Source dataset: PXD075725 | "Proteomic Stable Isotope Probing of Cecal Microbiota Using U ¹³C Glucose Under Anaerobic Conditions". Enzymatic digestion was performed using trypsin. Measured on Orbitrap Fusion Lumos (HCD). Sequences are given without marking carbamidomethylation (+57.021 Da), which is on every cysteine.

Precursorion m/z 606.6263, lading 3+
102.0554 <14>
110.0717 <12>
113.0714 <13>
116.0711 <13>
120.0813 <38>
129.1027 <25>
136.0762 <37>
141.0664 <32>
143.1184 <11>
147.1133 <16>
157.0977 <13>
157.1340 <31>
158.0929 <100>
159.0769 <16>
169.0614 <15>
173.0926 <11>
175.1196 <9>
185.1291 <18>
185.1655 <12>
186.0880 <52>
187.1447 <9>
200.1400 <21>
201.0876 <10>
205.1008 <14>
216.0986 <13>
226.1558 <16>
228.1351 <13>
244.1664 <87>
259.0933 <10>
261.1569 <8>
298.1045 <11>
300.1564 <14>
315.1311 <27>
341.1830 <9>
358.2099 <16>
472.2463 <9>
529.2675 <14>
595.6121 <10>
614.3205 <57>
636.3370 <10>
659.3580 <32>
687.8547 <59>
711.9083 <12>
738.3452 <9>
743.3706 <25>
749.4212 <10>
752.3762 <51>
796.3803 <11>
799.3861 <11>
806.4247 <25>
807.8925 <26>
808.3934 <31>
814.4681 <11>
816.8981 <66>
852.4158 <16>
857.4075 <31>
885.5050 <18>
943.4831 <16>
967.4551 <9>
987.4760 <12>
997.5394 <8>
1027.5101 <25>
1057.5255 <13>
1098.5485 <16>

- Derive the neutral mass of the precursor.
  It is 1816.857 Da, since (m/z − 1.00728) × 3 gives that value.

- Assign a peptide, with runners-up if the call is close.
  NAEEFGLNHFGMLNPK
ID confidence: high, 99%

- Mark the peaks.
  {"imm(E)": 102.0554, "imm(H)": 110.0717, "imm(F)": 120.0813, "y1-H2O": 129.1027, "y1": 147.1133, "a2": 158.0929, "b2-NH3": 169.0614, "internal AE-CO": 173.0926, "b2": 186.0880, "internal LN-CO": 200.1400, "internal AE": 201.0876, "y2-H2O": 226.1558, "internal LN": 228.1351, "y2": 244.1664, "internal EE": 259.0933, "b3-NH3": 298.1045, "b3": 315.1311, "y3-NH3": 341.1830, "y3": 358.2099, "y8^2": 472.2463, "y9^2": 529.2675, "y11^2": 614.3205, "y6": 659.3580, "y12^2": 687.8547, "y13-H2O^2": 743.3706, "y13^2": 752.3762, "y7": 806.4247, "y14-H2O^2": 807.8925, "y14-H2O^2 13C": 808.3934, "y14^2": 816.8981, "y15^2": 852.4158, "y8": 943.4831, "y9": 1057.5255}

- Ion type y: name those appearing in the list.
  y1, y2, y3, y6, y7, y8, y9, y11, y12, y13, y14 and y15.